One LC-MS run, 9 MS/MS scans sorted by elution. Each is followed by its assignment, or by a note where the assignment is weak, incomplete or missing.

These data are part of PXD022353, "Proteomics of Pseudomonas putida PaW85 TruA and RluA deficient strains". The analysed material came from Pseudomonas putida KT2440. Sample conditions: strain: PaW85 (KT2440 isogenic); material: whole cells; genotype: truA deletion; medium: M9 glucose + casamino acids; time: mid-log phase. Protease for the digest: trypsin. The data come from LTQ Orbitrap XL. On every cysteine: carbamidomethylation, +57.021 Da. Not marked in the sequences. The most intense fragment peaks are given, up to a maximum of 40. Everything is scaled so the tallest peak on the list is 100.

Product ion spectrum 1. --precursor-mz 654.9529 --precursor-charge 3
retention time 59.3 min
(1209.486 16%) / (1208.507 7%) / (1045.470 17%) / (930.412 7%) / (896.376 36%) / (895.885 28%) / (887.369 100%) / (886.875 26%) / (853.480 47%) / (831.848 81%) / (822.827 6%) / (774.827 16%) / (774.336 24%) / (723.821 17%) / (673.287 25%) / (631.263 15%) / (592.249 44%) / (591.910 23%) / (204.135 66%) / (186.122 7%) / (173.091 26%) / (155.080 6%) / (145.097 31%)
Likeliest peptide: ATQDTTHYDYYREDGK
Match confidence: 0.99
Next best: none close
Explained intensity: 69%
Bond coverage: 8 of 15
Source protein: Histidine-specific outer membrane porin D (opdC, Q88PP9)
Explained peaks: a2 at 145.097, b2-H2O at 155.080, b2 at 173.091, y2-H2O at 186.122, y2 at 204.135, y10^2 at 673.287, y11^2 at 723.821, y12^2 at 774.336, y13^2 at 831.848, y14-H2O^2 at 886.875, y14-NH3^2 at 887.369, y14^2 at 895.885, y8 at 1045.470, y9 at 1208.507

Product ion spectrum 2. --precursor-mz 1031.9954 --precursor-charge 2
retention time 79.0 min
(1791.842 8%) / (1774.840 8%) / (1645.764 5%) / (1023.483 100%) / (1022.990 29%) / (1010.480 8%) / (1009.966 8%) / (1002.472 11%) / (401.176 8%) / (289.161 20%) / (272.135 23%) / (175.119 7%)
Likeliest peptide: RDEAVTGQSEMLKAEENR
Match confidence: 0.90
Next best: none close
Explained intensity: 88%
Bond coverage: 5 of 17
Source protein: Small ribosomal subunit protein bS6 (rpsF, Q88DE8)
Explained peaks: y1 at 175.119, b2 at 272.135, y2 at 289.161, b3 at 401.176, p-H2O^2 at 1022.990, p-NH3^2 at 1023.483, b15 at 1645.764, b16 at 1774.840, y16 at 1791.842

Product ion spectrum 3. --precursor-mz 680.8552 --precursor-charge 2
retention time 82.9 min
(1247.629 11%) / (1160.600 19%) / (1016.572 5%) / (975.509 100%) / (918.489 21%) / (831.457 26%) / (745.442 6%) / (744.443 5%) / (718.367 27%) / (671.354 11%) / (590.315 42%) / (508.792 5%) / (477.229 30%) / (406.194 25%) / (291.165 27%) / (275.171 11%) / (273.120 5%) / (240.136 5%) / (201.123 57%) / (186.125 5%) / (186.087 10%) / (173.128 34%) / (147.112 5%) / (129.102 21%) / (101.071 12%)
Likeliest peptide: LSGQGSLQLADGSK
Match confidence: 0.99
Next best: none close
Explained intensity: 91%
Bond coverage: 11 of 13
Source protein: MORN domain protein (PP_0551, Q88QE3)
Explained peaks: Imm-Q at 101.071, y1-H2O at 129.102, y1 at 147.112, a2 at 173.128, internal GQ at 186.087, b2 at 201.123, b3-H2O at 240.136, internal SGQ at 273.120, y3 at 291.165, y4 at 406.194, y5 at 477.229, y6 at 590.315, y7 at 718.367, y8 at 831.457, y9 at 918.489, y10 at 975.509, y12 at 1160.600, y13 at 1247.629

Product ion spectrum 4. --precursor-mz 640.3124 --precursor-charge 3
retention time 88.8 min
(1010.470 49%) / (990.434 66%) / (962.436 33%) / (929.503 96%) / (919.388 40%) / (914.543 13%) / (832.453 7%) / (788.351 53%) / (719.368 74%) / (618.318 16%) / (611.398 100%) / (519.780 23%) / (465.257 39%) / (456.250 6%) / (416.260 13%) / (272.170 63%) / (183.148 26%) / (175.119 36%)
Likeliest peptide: TRTNEEGMAPLTSDAVAR
Match confidence: 0.90
Next best: none close
Explained intensity: 64%
Bond coverage: 8 of 17
Source protein: endopeptidase La (PP_0680, Q88Q18)
Explained peaks: y1 at 175.119, y4 at 416.260, y9-H2O^2 at 456.250, y9^2 at 465.257, y6 at 618.318, y7 at 719.368, b7 at 788.351, y8 at 832.453, b8 at 919.388, y9 at 929.503, a9 at 962.436, b9 at 990.434

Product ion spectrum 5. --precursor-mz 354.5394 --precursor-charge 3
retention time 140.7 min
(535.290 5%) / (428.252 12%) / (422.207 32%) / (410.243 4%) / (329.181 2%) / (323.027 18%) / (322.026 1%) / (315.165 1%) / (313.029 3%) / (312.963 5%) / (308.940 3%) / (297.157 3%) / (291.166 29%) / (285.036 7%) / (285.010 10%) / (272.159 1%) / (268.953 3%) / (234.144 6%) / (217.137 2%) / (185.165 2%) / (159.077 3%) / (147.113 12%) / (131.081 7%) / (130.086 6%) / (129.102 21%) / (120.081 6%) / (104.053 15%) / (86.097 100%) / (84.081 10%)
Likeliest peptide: SALVGVIMGSK
Match confidence: 0.98
Next best: none close
Explained intensity: 80%
Bond coverage: 8 of 10
Source protein: N5-carboxyaminoimidazole ribonucleotide mutase (purE, Q88C47)
Explained peaks: Imm-K-NH3 at 84.081, Imm-L/I at 86.097, Imm-M at 104.053, y1-H2O at 129.102, y1-NH3 at 130.086, a2 at 131.081, y1 at 147.113, b2 at 159.077, y2 at 234.144, b3 at 272.159, y3 at 291.166, b5-H2O at 410.243, y4 at 422.207, b5 at 428.252, y5 at 535.290

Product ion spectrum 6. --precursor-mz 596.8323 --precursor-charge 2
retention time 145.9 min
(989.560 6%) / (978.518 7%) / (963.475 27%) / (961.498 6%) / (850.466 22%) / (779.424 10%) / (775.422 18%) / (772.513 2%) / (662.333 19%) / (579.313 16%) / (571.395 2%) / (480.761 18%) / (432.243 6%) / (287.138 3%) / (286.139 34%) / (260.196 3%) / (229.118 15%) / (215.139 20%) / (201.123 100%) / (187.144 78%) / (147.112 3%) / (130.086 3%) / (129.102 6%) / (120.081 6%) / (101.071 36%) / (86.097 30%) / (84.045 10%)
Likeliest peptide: TLQASIFGVEK
Match confidence: 0.99
Next best: none close
Explained intensity: 74%
Bond coverage: 6 of 10
Source protein: site-specific DNA-methyltransferase (adenine-specific) (hsdM, Q88DS8)
Explained peaks: Imm-E-H2O at 84.045, Imm-L/I at 86.097, Imm-Q at 101.071, Imm-F at 120.081, y1-H2O at 129.102, y1-NH3 at 130.086, y1 at 147.112, a2 at 187.144, internal SI at 201.123, b2 at 215.139, y4 at 432.243, y9-H2O^2 at 480.761, y5 at 579.313, y7 at 779.424, y8 at 850.466, y9-NH3 at 961.498, y9 at 978.518
Likely also present: DIGMITADDLK, charge 2, m/z 596.30; its peaks: b2 at 229.118, y2 at 260.196, b3 at 286.139, y6 at 662.333, y7 at 775.422, y9 at 963.475

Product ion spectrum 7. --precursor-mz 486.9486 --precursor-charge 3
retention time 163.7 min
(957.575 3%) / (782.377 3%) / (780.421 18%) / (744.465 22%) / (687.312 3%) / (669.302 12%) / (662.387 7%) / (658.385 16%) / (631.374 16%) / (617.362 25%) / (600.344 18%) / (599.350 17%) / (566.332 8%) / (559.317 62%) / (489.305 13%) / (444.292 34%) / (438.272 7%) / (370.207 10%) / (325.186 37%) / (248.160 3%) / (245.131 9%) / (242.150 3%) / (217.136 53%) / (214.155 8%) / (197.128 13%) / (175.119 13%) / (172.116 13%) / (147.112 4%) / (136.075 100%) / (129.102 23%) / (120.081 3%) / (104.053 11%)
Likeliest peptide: QLPLNLYQIQTK
Match confidence: 0.50
Next best: QLPINLYQIQTK 0.50
Leucine and isoleucine cannot be told apart here.
Explained peaks (top candidate): y1-H2O at 129.102, Imm-Y at 136.075, y1 at 147.112, a2 at 214.155, b2 at 242.150, y2 at 248.160, internal PLN at 325.186, internal QIQ at 370.207, internal LPLN at 438.272, y4 at 489.305, b5 at 566.332, y5-H2O at 599.350, y5 at 617.362, b6-NH3 at 662.387, y6 at 780.421

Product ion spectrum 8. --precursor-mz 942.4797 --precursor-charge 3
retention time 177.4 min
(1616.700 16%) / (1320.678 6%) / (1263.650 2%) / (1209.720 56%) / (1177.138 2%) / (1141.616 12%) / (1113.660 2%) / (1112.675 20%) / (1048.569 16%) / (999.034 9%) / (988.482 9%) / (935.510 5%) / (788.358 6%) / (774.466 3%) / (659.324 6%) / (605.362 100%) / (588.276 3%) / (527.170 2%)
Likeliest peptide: ANNGDAWVQASGKDMAPPQISAEVLKK
Match confidence: 0.60
Next best: none of these 0.40
Explained peaks: y11^2 at 605.362, y7 at 774.466, y18^2 at 935.510, y10 at 1112.675, y11 at 1209.720, y24^2 at 1263.650, y25^2 at 1320.678, b16 at 1616.700

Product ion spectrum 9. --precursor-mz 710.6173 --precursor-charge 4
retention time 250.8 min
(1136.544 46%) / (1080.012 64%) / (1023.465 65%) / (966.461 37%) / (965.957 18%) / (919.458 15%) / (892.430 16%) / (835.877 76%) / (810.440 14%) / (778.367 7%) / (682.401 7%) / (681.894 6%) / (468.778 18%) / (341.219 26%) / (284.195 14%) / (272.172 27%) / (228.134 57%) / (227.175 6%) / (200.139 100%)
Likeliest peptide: NIGGIIIIDFIDMEDEDHQRQVLR
Match confidence: 0.90
Next best: none close
Explained intensity: 89%
Bond coverage: 9 of 23
Source protein: Endoribonuclease G (RNAse G) (rng, Q88PB3)
Explained peaks: a2 at 200.139, internal II at 227.175, b2 at 228.134, internal GII at 284.195, internal QVL at 341.219, y7^2 at 468.778, y12^2 at 778.367, y13^2 at 835.877, y14^2 at 892.430, y15^2 at 965.957, y15^2 M+1 at 966.461, y16^2 at 1023.465, y17^2 at 1080.012, y18^2 at 1136.544